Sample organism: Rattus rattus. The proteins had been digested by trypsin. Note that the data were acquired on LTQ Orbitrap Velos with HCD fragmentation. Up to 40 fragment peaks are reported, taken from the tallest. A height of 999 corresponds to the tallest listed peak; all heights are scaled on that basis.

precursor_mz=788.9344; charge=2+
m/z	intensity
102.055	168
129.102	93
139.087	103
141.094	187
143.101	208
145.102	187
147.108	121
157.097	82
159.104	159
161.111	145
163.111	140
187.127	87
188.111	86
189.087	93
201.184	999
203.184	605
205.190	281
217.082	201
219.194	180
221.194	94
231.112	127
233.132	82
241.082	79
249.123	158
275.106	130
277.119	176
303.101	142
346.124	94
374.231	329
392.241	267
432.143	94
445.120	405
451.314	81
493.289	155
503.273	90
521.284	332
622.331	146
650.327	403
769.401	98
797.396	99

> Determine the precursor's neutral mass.
1575.854 Da, i.e. (m/z − 1.00728) × 2.

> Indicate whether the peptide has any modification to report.
Yes, it has an iTRAQ 8-plex tag on the N-terminus and an iTRAQ 8-plex tag on K8.

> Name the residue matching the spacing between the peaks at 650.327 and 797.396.
Gap 147.069: phenylalanine (F), residue mass 147.068.

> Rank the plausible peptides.
[+304.2054]-SEEFEVTK[+304.2054] 0.99

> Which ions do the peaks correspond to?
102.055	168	imm E
129.102	93	unknown
139.087	103	unknown
141.094	187	unknown
143.101	208	unknown
145.102	187	unknown
147.108	121	unknown
157.097	82	unknown
159.104	159	unknown
161.111	145	unknown
163.111	140	unknown
187.127	87	unknown
188.111	86	unknown
189.087	93	unknown
201.184	999	unknown
203.184	605	unknown
205.190	281	unknown
217.082	201	unknown
219.194	180	unknown
221.194	94	unknown
231.112	127	unknown
233.132	82	unknown
241.082	79	unknown
249.123	158	unknown
275.106	130	unknown
277.119	176	unknown
303.101	142	unknown
346.124	94	unknown
374.231	329	unknown
392.241	267	b1
432.143	94	unknown
445.120	405	unknown
451.314	81	y1
493.289	155	a2
503.273	90	b2-H2O
521.284	332	b2
622.331	146	a3
650.327	403	b3
769.401	98	a4
797.396	99	b4

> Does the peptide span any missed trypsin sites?
No missed sites.

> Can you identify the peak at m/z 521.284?
You are looking at b2 at m/z 521.284, which corresponds to the first 2 residues (SE), charge 1+.

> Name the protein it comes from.
Myeloid-derived growth factor (Mydgf, A0A8I5ZTQ0, Rattus norvegicus), residues 131 to 138.